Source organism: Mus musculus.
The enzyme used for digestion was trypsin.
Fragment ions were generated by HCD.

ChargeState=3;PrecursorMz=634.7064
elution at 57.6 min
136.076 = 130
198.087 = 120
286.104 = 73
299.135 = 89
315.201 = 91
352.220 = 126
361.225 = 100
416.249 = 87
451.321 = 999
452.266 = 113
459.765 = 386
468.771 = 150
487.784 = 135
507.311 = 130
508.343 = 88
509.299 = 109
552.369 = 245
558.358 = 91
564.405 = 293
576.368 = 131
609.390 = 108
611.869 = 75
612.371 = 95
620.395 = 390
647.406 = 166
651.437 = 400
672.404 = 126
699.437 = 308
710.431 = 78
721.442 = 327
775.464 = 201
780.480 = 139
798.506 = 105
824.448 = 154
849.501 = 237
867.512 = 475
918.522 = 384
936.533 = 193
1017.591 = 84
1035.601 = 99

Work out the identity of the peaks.
451.32 y1, 564.41 y2, 651.44 y3, 780.48 y4, 867.51 y5, 507.31 b2, 620.40 b3, 721.44 b4, 849.50 b5, 936.53 b6, 1035.60 b7, 918.52 b6-H2O, 1017.59 b7-H2O

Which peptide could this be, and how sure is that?
[+304.2071]-TTLTQSVSESLK[+304.2071]
Estimated confidence: very strong
Next best: -

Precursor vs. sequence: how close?
The computed m/z is 634.7062; the error is therefore +0.4 ppm.

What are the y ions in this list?
y1, y2, y3, y4 and y5.

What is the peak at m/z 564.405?
The ion y2 gives the peak at m/z 564.405; it corresponds to the last 2 residues (LK), charge 1+.

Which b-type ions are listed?
b2, b3, b4, b5, b6 and b7.